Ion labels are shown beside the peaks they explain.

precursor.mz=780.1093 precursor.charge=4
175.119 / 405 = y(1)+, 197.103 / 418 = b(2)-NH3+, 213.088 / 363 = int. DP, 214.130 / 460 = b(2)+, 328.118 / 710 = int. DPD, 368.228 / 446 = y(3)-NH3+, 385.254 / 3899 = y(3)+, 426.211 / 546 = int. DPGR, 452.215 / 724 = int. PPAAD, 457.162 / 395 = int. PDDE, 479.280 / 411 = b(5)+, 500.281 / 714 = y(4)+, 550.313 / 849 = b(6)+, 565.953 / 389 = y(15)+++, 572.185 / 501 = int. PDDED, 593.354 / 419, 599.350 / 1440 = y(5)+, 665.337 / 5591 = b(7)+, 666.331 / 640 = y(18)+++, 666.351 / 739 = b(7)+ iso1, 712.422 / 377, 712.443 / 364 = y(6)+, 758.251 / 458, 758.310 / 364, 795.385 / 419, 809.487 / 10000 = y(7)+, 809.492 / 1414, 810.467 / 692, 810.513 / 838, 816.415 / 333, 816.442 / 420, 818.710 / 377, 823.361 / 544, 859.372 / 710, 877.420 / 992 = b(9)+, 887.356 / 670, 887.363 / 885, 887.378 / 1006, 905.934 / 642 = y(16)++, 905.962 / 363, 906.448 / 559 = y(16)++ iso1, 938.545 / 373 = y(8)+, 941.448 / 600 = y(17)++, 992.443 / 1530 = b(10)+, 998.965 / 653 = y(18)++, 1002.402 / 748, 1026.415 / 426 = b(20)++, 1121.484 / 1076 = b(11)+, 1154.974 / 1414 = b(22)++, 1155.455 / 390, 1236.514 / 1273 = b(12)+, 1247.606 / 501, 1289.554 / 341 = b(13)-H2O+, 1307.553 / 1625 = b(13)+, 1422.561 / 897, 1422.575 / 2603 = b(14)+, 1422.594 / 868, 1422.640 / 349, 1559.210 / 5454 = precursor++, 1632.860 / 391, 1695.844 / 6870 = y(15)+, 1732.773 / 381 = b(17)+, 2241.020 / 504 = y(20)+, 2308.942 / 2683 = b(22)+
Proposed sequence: GRPPAADPDDEDADPGRDGM[Oxidation]QEPLVDPLR
Match confidence: 99%
Also possible: none
Matched intensity: 81%
Backbone bonds with an ion: 19 of 28
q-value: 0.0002
Neutral mass: 3116.408 Da

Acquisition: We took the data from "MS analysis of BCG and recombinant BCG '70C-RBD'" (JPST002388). The sample: organism: Mycobacterium bovis BCG; medium: Sauton medium; extract: SDS-PAGE gel band, in-gel trypsin digest. Peptides were generated by digestion with trypsin. The experiment used TripleTOF 5600 as its mass spectrometer.